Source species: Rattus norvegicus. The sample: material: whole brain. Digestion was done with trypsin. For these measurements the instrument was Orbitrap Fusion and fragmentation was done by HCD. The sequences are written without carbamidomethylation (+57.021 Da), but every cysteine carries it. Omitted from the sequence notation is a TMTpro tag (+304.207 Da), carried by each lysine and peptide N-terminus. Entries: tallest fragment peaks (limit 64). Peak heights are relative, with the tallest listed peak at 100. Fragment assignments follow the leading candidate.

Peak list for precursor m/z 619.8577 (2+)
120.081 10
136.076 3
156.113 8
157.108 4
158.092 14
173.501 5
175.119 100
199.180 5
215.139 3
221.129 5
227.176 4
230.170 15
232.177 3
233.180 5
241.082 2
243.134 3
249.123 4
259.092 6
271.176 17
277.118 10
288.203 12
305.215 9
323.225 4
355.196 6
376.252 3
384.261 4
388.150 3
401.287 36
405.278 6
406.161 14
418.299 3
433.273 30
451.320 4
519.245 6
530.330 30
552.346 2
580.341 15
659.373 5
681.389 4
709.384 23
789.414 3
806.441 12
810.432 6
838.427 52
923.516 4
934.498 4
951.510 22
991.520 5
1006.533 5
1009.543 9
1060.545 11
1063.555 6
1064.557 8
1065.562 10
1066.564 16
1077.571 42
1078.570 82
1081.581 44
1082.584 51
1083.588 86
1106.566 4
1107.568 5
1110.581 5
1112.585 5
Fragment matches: y1 +R = 175.119, y2 +L = 288.203, y3 +L = 401.287, y4 +E = 530.330, y5 +E = 659.373, y6 +F = 806.441, b1 +Q = 433.273, b2 +F = 580.341, b3 +E = 709.384, b4 +E = 838.427, b5 +L = 951.510, y1-H2O = 157.108, y1-NH3 = 158.092, y2-NH3 = 271.176, y3-NH3 = 384.261, y6-NH3 = 789.414, a1 = 405.278, a2 = 552.346, a3 = 681.389, a4 = 810.432, a5 = 923.516, internal-LL-CO = 199.180, internal-EL-CO = 215.139, internal-LL = 227.176, internal-EE-H2O = 241.082, internal-EL = 243.134, internal-FE-CO = 249.123, internal-EE = 259.092, internal-FE = 277.118, internal-FEE-H2O = 388.150, internal-FEE = 406.161, internal-FEEL = 519.245, F immonium = 120.081, intact tag = 305.215
Matches:
1. QFEELLR (99%)
Chemical formula: C50[13C]7H92N12[15N]2O16 | Monoisotopic mass: 1237.6991 Da | Matched intensity: 51% | Observed mass: 1237.701 Da